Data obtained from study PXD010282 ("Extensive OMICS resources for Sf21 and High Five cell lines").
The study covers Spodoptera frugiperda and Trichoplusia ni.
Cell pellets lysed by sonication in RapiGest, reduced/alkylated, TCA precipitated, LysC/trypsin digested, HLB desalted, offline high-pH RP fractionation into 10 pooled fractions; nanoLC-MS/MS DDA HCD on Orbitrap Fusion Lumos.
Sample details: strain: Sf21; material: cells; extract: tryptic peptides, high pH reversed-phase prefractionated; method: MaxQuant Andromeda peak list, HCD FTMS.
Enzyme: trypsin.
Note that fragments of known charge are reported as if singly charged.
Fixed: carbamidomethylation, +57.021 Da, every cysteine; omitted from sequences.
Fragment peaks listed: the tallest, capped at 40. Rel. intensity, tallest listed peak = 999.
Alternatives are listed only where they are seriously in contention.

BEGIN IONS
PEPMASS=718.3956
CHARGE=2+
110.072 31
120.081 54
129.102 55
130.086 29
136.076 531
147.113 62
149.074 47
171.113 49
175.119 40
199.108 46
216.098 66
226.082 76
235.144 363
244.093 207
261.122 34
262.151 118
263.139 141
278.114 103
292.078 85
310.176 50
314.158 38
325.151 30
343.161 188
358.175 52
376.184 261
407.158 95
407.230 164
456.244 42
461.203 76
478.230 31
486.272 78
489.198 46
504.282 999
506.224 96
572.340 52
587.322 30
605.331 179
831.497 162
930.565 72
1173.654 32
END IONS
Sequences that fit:
1. VYNEVIITPPYK | 99%
Monoisotopic mass: 1434.7759 Da
Precursor error: +0.5 ppm
Intensity explained: 83%
Bonds covered: 8 of 11
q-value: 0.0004
From protein: Protein LSM12 (LOC126911831, A0A2H1VXJ0)
Measured neutral mass: 1434.777 Da
Annotation: {"129.10": "y1-H2O", "130.09": "y1-NH3", "136.08": "immonium Y", "147.11": "y1", "171.11": "internal TP-CO", "199.11": "internal TP", "216.10": "internal NE-CO", "226.08": "internal NE-H2O", "235.14": "a2", "244.09": "internal NE", "261.12": "internal PY", "263.14": "b2", "278.11": "internal YN", "310.18": "y2", "325.15": "internal NEV-H2O", "343.16": "internal NEV", "358.18": "internal PPY", "407.16": "internal YNE", "407.23": "y3", "456.24": "internal NEVI", "478.23": "a4", "486.27": "y4-H2O", "489.20": "b4-NH3", "504.28": "y4", "506.22": "b4", "605.33": "y5", "831.50": "y7", "930.57": "y8", "1173.65": "y10"}